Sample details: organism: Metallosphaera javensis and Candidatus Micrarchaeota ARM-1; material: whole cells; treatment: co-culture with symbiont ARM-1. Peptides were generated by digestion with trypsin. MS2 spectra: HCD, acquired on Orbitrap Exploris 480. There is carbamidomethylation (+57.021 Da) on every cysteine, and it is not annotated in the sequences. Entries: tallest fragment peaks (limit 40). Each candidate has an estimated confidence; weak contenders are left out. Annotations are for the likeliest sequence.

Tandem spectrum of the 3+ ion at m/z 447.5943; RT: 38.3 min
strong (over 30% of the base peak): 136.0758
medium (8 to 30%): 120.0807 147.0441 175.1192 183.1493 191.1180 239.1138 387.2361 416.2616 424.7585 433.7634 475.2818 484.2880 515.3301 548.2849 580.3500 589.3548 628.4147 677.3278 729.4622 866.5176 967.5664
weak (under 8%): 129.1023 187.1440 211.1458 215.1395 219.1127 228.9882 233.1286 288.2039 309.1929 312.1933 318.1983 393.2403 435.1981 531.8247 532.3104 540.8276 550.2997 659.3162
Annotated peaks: none
Candidate: no peptide assigned
Neutral mass: 1339.761 Da